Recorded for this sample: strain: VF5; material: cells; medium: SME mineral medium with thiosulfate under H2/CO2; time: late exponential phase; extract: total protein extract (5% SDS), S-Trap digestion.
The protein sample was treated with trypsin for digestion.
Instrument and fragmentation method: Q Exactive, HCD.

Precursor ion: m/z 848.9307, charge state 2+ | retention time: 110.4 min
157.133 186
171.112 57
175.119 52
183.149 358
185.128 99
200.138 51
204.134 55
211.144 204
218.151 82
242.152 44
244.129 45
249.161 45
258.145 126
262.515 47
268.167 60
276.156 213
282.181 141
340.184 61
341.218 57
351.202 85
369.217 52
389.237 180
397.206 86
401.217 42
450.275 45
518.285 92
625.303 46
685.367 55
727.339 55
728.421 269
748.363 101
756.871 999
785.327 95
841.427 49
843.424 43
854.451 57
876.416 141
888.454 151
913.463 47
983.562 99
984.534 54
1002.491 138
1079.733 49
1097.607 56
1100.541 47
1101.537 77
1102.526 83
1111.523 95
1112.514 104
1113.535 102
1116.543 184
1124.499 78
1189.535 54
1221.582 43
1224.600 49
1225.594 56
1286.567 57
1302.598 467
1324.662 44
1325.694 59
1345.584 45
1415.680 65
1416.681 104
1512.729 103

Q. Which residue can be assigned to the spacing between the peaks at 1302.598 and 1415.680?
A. The gap equals 113.082 and corresponds to leucine or isoleucine (L/I), which has a residue mass of 113.084.

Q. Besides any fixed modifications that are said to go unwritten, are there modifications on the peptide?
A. Yes, record carbamidomethylation on C9.

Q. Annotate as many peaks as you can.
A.
ion	m/z
y2+	276.16
y3+	389.24
y4+	518.29
y6+	728.42
y7+	888.45
y8+	1002.49
y9+	1116.54
y11+	1302.60
y12+	1415.68
y13+	1512.73
y13++	756.87
b2+	185.13
b3+	282.18
y2-H2O+	258.15
y13-NH3++	748.36
a2+	157.13
int(LG)	171.11
int(LP-CO)	183.15
int(LP)	211.14
int(PLG)	268.17
int(PLE)	340.18
int(PLGE)	397.21
y12+ isotope	1416.68

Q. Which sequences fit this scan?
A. ALPLGENNC(cam)PLEIEK
P(correct): 99%

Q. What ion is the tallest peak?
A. The peak at m/z 756.871 is assigned to y13++, which represents the last 13 residues (PLGENNCPLEIEK), charge 2+.

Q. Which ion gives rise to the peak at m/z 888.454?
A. Peak m/z 888.454 -> y7+: the last 7 residues (CPLEIEK), charge 1+.

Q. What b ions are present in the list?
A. b2 and b3.